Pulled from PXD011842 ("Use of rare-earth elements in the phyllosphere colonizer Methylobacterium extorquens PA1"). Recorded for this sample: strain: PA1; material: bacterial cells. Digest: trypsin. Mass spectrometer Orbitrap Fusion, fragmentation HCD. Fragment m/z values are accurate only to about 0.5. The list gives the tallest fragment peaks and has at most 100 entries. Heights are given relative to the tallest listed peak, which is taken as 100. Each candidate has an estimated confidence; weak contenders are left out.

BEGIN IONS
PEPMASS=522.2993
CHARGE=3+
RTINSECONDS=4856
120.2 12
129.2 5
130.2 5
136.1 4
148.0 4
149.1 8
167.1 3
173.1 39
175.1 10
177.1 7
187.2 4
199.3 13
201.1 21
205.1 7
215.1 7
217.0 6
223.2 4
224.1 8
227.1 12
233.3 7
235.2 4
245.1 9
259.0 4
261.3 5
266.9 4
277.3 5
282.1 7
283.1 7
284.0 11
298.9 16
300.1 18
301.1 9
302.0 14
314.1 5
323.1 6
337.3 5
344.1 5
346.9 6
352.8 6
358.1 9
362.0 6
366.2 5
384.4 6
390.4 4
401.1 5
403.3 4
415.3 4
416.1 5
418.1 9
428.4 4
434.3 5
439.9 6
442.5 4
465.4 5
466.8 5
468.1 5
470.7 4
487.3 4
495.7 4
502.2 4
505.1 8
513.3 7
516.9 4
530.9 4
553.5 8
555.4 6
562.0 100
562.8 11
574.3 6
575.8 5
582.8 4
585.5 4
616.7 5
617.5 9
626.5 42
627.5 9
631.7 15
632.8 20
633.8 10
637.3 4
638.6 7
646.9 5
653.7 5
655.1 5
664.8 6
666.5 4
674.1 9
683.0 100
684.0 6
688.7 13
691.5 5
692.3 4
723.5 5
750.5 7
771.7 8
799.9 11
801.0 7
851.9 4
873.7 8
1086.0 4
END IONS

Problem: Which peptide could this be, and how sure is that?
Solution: SLIEPFLVFSTRR (confidence 99%)

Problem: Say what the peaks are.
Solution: 683.0 = y11++, 562.0 = y9++, 626.5 = y10++, 173.1 = a2+, 201.1 = b2+, 120.2 = F immonium, 175.1 = y1+, 418.1 = y10+++, 674.1 = y11-H2O++, 666.5 = y5+